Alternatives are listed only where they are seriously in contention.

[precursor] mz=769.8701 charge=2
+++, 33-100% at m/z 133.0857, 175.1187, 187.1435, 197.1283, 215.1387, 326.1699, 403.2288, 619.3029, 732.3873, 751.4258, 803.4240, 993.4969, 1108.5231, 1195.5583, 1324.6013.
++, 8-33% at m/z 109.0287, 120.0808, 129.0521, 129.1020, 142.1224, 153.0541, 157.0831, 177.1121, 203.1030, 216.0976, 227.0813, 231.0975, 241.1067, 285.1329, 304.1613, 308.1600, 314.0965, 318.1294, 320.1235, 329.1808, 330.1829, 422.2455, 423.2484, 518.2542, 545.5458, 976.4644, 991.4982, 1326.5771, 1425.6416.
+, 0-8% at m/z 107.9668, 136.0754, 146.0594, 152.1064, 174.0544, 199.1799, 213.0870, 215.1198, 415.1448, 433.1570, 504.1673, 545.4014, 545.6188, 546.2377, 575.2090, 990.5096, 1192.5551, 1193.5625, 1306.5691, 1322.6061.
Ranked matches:
  ITESDW(kyn)ALTDVER: probable, 90%
Chemical formula: C65H103N17O26
Precursor error: -0.2 ppm
Intensity explained: 65%
Bond coverage: 12 of 12
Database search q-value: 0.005
Observed mass: 1537.726 Da
Order taken from the database: none
Fragment assignments: 175.1187 y_1; 304.1613 y_2; 403.2288 y_3; 518.2542 y_4; 619.3029 y_5; 732.3873 y_6; 803.4240 y_7; 993.4969 y_8; 1108.5231 y_9; 1195.5583 y_10; 1324.6013 y_11; 1425.6416 y_12; 215.1387 b_2; 546.2377 b_5; 976.4644 y_8-NH3; 197.1283 b_2-H2O; 326.1699 b_3-H2O; 187.1435 a_2; 203.1030 internal-TE-CO; 213.0870 internal-TE-H2O; 231.0975 internal-TE; 318.1294 internal-TES; 433.1570 internal-TESD

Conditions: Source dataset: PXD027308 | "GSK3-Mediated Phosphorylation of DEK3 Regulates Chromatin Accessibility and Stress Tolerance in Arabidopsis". Sample: Arabidopsis thaliana. Sample details: material: seedling nuclei; time: 10 days old; genotype: DEK3-GFP wild type; treatment: GFP immunoprecipitation; extract: anti-GFP pull-down of cross-linked nuclear extract. Digestion was done with trypsin. The fragmentation method was HCD, and the measurements were made on Q Exactive.